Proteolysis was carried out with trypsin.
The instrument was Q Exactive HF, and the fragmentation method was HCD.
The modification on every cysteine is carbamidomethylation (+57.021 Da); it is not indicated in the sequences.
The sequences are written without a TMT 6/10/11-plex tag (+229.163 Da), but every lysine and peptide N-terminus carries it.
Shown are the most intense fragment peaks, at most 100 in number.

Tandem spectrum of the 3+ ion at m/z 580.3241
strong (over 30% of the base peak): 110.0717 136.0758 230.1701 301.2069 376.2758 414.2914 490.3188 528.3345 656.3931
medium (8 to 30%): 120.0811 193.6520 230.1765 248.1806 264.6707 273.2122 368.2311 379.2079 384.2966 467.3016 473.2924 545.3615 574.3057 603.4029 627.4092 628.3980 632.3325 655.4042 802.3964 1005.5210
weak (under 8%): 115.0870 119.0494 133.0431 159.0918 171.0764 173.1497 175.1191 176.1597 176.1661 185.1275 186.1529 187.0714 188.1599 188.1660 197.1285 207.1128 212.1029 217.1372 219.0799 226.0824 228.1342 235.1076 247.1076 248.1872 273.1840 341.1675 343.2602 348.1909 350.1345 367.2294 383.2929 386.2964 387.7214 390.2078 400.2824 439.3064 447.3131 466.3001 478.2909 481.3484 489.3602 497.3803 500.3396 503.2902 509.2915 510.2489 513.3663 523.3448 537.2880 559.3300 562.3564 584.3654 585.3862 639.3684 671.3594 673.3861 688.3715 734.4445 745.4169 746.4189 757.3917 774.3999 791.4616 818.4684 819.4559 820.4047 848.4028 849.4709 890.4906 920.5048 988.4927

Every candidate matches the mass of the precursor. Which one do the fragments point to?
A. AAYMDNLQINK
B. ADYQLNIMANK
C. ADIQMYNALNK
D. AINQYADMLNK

Chosen: D (AINQYADMLNK).

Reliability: firm
Peak assignments:
376.2758  y1 +K
490.3188  y2 +N
603.4029  y3 +L
734.4445  y4 +M
849.4709  y5 +D
920.5048  y6 +A
301.2069  b1 +A
414.2914  b2 +I
528.3345  b3 +N
656.3931  b4 +Q
819.4559  b5 +Y
890.4906  b6 +A
1005.5210  b7 +D
473.2924  y2-NH3
639.3684  b4-NH3
988.4927  b7-NH3
273.2122  a1
386.2964  a2
500.3396  a3
628.3980  a4
791.4616  a5
187.0714  AD internal
207.1128  YA-CO internal
228.1342  IN internal
235.1076  YA internal
350.1345  YAD internal
136.0758  immonium Y
230.1701  whole tag